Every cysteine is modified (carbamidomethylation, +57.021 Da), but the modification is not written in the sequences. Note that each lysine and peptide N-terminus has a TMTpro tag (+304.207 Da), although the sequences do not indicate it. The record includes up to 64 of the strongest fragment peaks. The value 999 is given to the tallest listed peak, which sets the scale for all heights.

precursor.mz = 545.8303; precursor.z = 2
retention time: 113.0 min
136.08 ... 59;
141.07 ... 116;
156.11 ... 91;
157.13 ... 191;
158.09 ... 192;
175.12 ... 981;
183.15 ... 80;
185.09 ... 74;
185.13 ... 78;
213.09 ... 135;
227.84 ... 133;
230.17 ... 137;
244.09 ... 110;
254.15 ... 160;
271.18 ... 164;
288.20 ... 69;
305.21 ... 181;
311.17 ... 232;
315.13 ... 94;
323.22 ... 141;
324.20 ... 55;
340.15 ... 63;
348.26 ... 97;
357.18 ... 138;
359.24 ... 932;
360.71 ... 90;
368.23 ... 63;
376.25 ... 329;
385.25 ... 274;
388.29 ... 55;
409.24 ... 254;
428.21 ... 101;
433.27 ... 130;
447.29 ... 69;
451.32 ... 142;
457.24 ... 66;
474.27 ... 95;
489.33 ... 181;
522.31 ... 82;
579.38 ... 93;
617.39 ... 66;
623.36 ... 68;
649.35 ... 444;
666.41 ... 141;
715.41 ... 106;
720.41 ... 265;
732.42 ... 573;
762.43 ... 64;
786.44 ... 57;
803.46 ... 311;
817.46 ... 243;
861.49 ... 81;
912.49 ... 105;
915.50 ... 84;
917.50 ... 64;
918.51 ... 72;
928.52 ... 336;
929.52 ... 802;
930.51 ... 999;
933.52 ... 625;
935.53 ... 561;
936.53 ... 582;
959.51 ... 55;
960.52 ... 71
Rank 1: ALQDAIR 50%; or ALQDALR 50%
Leucine and isoleucine cannot be told apart here.
Observed mass: 1089.646 Da
Peak labels, assuming the first: 175.12 [y(1)]; 288.20 [y(2)]; 359.24 [y(3)]; 474.27 [y(4)]; 715.41 [y(6)]; 376.25 [b(1)]; 489.33 [b(2)]; 617.39 [b(3)]; 732.42 [b(4)]; 803.46 [b(5)]; 158.09 [y(1)-NH3]; 271.18 [y(2)-NH3]; 457.24 [y(4)-NH3]; 348.26 [a(1)]; 315.13 [internal-QDA]; 357.18 [internal-LQD]; 428.21 [internal-LQDA]; 305.21 [intact tag]

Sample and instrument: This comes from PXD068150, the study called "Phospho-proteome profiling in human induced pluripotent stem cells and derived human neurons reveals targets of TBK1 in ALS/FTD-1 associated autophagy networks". organism=Homo sapiens. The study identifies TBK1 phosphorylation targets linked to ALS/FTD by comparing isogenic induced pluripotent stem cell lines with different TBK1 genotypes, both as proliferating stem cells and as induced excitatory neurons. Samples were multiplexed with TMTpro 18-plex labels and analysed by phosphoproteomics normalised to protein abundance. Sample conditions: method: TMTpro 18-plex, Orbitrap HCD MS2. The proteins were cleaved with trypsin. The data were collected using HCD fragmentation.